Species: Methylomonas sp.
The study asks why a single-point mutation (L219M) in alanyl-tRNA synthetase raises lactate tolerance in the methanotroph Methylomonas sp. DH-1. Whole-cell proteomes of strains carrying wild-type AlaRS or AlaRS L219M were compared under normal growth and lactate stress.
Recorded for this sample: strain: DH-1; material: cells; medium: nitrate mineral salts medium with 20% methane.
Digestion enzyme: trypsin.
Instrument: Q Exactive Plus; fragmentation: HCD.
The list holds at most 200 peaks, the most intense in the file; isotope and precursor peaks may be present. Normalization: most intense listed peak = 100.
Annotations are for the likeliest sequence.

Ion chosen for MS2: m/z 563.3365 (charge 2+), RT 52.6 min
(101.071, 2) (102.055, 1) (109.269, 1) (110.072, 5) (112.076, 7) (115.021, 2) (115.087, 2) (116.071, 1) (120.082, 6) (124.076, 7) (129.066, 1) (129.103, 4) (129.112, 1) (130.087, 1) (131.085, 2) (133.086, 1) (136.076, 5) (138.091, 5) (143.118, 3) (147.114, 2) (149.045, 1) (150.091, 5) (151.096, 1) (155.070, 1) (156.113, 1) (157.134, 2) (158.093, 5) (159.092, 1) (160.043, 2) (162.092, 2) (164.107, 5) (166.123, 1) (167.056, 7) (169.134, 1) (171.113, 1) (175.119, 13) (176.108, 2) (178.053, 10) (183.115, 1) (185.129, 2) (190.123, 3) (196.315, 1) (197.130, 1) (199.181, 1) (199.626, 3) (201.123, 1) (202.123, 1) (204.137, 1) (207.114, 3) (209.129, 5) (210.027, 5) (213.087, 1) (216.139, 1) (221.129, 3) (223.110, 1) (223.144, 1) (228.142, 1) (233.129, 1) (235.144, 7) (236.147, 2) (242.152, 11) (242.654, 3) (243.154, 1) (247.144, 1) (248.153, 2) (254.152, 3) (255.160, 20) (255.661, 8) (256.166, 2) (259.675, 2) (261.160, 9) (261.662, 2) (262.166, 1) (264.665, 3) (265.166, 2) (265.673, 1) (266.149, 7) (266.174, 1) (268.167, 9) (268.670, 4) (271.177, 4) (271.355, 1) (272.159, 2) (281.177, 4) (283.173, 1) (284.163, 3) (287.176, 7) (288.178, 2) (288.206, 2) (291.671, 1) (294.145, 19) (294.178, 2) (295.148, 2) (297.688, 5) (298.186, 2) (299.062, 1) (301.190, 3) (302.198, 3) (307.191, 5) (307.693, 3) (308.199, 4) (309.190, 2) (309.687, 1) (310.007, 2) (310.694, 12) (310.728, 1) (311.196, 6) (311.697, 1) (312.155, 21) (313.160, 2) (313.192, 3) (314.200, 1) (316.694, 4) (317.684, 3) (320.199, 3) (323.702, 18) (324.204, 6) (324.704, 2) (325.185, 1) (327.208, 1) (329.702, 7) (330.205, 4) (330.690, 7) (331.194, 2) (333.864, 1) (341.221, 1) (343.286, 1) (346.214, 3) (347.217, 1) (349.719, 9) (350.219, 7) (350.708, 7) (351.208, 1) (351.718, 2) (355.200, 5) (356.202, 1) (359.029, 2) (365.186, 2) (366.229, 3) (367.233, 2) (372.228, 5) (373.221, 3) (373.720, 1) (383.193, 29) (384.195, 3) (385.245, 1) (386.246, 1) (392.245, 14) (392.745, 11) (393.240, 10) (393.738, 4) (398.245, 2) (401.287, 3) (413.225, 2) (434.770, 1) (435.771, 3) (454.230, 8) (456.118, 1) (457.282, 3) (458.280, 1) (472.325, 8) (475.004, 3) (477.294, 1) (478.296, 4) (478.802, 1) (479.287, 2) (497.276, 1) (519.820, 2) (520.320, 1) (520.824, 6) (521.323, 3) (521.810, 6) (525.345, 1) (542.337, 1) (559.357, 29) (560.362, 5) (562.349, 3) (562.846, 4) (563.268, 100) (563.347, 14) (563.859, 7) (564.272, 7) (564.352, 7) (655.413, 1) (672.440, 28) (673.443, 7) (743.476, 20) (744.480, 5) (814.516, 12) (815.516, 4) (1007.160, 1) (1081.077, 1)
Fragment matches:
imm Q: 101.07
imm R: 129.11
y1-NH3: 158.09
y1: 175.12
b2: 213.09
internal-VAA: 242.15
internal-VAA isotope: 243.15
internal-TVA-H2O: 254.15
internal-AAL: 256.17
y2-NH3: 271.18
internal-TVA: 272.16
a3: 284.16
y2: 288.21
b3-H2O: 294.15
b3-H2O isotope: 295.15
b3: 312.16
b3 isotope: 313.16
a4: 355.20
a4 isotope: 356.20
b4-H2O: 365.19
b4: 383.19
b4 isotope: 384.20
internal-LSAL: 385.25
y3: 401.29
b5: 454.23
y4: 472.33
y5: 559.36
y5 isotope: 560.36
y6-NH3: 655.41
y6: 672.44
y6 isotope: 673.44
y7: 743.48
y7 isotope: 744.48
y8: 814.52
y8 isotope: 815.52
Ranking:
* (-17.03)-QTVAALSALLR (confident)
Modified residues: cyclisation to pyroglutamate on the N-terminus
Molecular formula: C50H88N14O15
Theoretical neutral mass: 1124.6554 Da
Precursor mass error: +2.7 ppm
Intensity explained: 30%
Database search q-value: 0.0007
Order taken from the database: Q1-T2